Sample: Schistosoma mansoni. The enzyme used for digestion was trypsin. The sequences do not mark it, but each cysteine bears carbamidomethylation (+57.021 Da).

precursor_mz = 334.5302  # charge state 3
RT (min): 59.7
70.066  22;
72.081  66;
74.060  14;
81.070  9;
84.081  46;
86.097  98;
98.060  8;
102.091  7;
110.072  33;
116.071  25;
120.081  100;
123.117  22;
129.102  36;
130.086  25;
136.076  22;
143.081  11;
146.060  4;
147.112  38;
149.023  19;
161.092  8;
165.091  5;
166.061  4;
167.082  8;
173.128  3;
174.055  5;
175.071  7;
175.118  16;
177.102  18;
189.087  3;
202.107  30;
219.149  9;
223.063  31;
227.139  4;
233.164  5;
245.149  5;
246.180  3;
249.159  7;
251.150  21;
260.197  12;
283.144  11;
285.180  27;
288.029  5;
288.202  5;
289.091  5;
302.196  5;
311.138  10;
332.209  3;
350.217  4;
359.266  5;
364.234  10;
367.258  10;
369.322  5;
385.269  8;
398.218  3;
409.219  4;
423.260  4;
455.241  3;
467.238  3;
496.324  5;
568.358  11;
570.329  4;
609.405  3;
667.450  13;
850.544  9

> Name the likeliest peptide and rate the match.
STGFLHLVK (confidence 99%)

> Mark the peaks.
- 72.081: imm(V)
- 74.060: y1^2
- 84.081: imm(K-NH3)
- 86.097: imm(L/I)
- 110.072: imm(H)
- 120.081: imm(F)
- 129.102: y1-H2O
- 130.086: y1-NH3
- 147.112: y1
- 161.092: a2
- 189.087: b2
- 246.180: y2
- 251.150: int(LH)
- 350.217: int(HLV)
- 359.266: y3
- 364.234: int(LHL)
- 398.218: int(FLH)
- 455.241: int(GFLH)
- 496.324: y4
- 609.405: y5

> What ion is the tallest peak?
That's imm(F) at m/z 120.081, in other words the immonium ion of phenylalanine.

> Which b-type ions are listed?
b2.